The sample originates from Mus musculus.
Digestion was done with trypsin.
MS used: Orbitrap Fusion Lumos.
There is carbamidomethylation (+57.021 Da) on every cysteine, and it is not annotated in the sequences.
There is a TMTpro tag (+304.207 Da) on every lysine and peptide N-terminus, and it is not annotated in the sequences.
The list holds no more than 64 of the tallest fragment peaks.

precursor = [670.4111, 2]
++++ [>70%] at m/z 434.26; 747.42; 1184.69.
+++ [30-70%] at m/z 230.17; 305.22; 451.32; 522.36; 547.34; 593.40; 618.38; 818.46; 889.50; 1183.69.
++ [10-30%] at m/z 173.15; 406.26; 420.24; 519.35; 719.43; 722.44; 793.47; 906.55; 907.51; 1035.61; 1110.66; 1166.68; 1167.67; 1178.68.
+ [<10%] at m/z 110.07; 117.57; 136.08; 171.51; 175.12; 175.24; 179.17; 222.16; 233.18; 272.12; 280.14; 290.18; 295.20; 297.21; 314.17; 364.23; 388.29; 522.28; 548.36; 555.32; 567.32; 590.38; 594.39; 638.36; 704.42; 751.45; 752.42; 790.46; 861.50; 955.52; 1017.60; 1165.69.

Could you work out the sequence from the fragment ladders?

Converting the precursor at m/z 670.4111 (2+) to neutral mass gives 1338.808 Da.

y-ion ladder, read starting at the C-terminus, from H2O plus a proton (19.018):
y1 451.32: +432.30 = K(+304.21)
y2 522.36: +71.04 = A
y3 593.40: +71.04 = A
y4 722.44: +129.04 = E
y5 793.47: +71.03 = A
y6 906.55: +113.08 = L/I
MH+ - last y ion: 433.26 = E with the terminal +304.21

b ions, from the N-terminus, starting at a proton (1.007):
b1 434.26: +433.25 = E with the terminal +304.21
b2 547.34: +113.08 = L/I
b3 618.38: +71.04 = A
b4 747.42: +129.04 = E
b5 818.46: +71.04 = A
b6 889.50: +71.04 = A
Last b ion to MH+ minus water: 432.30 = K(+304.21)

The assignment is ELAEAAK, and calculation gives its mass as 1338.800 Da. The masses do not tell L from I, so that choice is not read from the ladders.

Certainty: 99%
Peak identities: 451.32 y1; 522.36 y2; 593.40 y3; 722.44 y4; 793.47 y5; 906.55 y6; 434.26 b1; 547.34 b2; 618.38 b3; 747.42 b4; 818.46 b5; 889.50 b6; 406.26 a1; 519.35 a2; 590.38 a3; 719.43 a4; 861.50 a6; 272.12 int AEA; 314.17 int LAE; 305.22 tag ion